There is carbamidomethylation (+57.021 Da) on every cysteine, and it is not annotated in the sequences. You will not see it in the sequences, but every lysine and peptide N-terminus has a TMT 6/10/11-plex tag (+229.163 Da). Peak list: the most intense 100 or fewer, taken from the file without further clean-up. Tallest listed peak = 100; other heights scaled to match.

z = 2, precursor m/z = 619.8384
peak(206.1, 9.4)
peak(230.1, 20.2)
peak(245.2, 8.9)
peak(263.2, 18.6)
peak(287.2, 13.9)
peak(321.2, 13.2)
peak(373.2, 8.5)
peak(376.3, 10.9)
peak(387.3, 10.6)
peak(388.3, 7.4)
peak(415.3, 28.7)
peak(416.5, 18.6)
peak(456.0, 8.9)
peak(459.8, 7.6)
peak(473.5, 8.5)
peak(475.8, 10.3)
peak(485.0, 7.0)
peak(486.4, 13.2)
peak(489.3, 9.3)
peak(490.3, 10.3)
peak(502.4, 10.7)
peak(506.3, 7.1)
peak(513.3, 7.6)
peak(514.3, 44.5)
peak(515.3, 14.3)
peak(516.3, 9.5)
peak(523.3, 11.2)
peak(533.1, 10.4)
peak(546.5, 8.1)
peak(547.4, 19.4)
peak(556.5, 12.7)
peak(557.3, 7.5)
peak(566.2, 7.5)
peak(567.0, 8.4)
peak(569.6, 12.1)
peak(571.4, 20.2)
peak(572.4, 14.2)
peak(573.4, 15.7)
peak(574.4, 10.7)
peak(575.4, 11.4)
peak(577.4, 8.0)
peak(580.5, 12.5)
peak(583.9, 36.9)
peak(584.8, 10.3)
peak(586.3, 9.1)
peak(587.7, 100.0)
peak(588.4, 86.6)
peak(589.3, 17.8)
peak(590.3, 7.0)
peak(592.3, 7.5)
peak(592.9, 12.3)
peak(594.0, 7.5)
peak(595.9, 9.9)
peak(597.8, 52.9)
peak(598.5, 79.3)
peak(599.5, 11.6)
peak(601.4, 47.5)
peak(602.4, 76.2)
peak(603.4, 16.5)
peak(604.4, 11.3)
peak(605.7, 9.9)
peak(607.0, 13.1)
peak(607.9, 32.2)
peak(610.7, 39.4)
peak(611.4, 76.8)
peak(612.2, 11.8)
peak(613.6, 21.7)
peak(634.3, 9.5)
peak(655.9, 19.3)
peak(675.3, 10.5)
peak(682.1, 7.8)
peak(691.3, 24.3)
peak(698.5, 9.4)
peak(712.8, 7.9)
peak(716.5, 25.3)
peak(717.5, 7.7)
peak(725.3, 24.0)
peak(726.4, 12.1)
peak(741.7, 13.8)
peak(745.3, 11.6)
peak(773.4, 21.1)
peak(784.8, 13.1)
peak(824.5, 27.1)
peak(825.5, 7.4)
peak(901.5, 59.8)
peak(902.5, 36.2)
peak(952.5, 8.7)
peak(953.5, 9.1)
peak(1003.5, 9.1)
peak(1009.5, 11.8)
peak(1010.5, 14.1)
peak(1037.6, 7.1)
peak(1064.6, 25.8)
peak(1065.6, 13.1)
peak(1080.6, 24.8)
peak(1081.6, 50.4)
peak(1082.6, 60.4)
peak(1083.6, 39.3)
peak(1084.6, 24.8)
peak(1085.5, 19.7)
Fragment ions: 523.3 y4, 725.3 y6, 824.5 y7, 952.5 y8, 287.2 b1, 415.3 b2, 514.3 b3, 716.5 b5, 773.4 b6, 901.5 b7, 1064.6 b8, 321.2 y2-NH3, 506.3 y4-NH3, 698.5 b5-H2O, 387.3 a2, 486.4 a3, 610.7 precursor-H2O++, 515.3 b3 iso1, 717.5 b5 iso1, 726.4 y6 iso1, 825.5 y7 iso1, 902.5 b7 iso1, 1065.6 b8 iso1
Proposed sequence: GQVTTGQYR
Certainty: very strong
Other candidates: nothing close
Mods: only the fixed ones
Elemental formula: C50[13C]4H88N15[15N]O17
Calculated mass: 1237.6618 Da
Intensity explained: 24%
Bonds covered: 7 of 8
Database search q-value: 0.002

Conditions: The specimen is from Homo sapiens. Peptides were produced with trypsin as the protease. The fragmentation method was CID, and the measurements were made on Orbitrap Fusion. Fragments were measured at unit resolution, so match them within 0.5 m/z.